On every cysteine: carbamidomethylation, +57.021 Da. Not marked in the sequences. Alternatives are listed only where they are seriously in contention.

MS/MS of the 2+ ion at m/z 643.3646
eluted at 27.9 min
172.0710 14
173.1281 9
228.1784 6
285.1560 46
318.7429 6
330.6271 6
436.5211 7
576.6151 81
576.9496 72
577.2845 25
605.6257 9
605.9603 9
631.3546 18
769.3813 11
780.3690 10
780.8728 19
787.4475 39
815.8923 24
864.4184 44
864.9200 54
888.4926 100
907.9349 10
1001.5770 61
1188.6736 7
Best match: NGLITGVTVAGQR, strong, 90%
PTMs: none; Formula: C54H96N18O18; Monoisotopic mass: 1284.7150 Da; Mass error: -0.3 ppm; Explained intensity: 41%; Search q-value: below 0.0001; Observed mass: 1284.715 Da; Stretches of unproven order: N1-G2, G6-V7, T8-R13
Ion assignments: y6 (631.3546) | y8 (787.4475) | y9 (888.4926) | y10 (1001.5770) | b2 (172.0710) | b3 (285.1560)

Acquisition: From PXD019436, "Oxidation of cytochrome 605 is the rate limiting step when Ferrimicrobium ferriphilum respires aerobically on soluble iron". This one is from Ferrimicrobium acidiphilum DSM 19497. Recorded for this sample: strain: DSM 19497; material: cells. The digesting enzyme was trypsin. The instrument in this experiment was Orbitrap Fusion; ions were fragmented by HCD.